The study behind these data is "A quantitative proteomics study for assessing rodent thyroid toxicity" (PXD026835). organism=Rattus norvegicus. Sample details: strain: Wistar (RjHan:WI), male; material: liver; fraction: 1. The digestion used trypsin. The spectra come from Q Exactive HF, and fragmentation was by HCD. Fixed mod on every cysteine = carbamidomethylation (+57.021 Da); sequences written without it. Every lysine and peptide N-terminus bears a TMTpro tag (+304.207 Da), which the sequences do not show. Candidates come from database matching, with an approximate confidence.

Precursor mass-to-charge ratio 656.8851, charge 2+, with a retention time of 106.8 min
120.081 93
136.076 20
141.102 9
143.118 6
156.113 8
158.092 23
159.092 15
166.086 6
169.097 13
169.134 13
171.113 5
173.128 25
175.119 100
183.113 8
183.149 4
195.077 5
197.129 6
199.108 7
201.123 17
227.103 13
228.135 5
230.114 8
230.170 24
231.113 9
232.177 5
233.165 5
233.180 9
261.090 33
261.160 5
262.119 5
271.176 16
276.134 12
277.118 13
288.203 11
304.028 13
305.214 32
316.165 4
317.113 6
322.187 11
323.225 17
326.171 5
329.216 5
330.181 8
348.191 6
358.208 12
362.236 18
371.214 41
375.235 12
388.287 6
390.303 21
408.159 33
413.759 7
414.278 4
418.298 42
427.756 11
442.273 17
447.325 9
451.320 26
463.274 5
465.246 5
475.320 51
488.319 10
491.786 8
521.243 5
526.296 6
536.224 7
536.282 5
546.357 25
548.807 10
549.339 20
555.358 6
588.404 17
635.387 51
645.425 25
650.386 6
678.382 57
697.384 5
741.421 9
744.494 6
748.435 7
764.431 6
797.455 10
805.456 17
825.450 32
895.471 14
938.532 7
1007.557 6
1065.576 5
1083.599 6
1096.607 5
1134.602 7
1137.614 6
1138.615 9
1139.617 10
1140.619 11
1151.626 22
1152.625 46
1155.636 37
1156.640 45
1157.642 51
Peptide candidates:
  IMEFLSLR, very strong
Monoisotopic mass: 1311.7545 Da | Precursor mass error: +0.8 ppm | Intensity explained: 39% | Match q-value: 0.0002 | Protein: 11-beta-hydroxysteroid dehydrogenase 1 (Hsd11b1, P16232) | Residues: 271-278 | Taxon: Rattus norvegicus | Precursor neutral mass: 1311.756 Da | Order taken from the database: none
Peak identities:
  120.081 immonium F
  158.092 y1-NH3
  175.119 y1
  271.176 y2-NH3
  288.203 y2
  305.214 whole tag
  330.181 FLS-H2O internal
  348.191 FLS internal
  358.208 y3-NH3
  375.235 y3
  390.303 a1
  408.159 MEF internal
  418.298 b1
  488.319 y4
  521.243 MEFL internal
  549.339 b2
  635.387 y5
  650.386 a3
  678.382 b3
  764.431 y6
  797.455 a4
  825.450 b4
  895.471 y7
  938.532 b5
  1007.557 b6-H2O